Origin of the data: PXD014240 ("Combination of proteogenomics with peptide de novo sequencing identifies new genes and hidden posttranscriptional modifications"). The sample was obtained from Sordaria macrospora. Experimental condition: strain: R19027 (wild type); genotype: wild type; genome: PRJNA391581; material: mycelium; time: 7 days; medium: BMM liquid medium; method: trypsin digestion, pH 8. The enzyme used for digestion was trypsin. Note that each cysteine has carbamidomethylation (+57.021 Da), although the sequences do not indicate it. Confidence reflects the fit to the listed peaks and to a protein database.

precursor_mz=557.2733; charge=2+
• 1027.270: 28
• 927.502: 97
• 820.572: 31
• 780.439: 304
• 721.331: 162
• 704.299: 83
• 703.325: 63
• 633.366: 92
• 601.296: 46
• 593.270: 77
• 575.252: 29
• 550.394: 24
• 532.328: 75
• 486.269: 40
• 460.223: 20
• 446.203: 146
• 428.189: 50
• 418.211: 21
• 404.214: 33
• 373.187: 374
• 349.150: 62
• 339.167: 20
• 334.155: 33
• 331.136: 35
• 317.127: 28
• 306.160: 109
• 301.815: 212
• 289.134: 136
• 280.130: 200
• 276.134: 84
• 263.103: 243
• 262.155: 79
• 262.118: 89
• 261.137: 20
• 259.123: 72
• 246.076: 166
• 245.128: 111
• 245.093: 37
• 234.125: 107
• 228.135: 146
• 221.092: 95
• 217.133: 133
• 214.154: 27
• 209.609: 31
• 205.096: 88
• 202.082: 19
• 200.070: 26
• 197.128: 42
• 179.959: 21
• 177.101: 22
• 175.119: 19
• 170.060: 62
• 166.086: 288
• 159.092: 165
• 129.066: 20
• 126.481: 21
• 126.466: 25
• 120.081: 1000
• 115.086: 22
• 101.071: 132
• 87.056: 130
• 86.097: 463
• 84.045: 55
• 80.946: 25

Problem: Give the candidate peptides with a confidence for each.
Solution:
1. FGGSPFQINF	0.99

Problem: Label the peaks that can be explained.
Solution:
84.045	imm(Q-NH3)
86.097	imm(L/I)
87.056	imm(N)
101.071	imm(Q)
120.081	imm(F)
166.086	y1
177.101	a2
202.082	GGS internal
205.096	b2
217.133	PF-CO internal
228.135	IN internal
234.125	a3
245.128	PF internal
262.118	b3
263.103	y2-NH3
276.134	FQ internal
280.130	y2
331.136	b4-H2O
349.150	b4
373.187	PFQ internal
418.211	a5
428.189	b5-H2O
446.203	b5
486.269	PFQI internal
593.270	b6
703.325	b7-H2O
704.299	b7-NH3
721.331	b7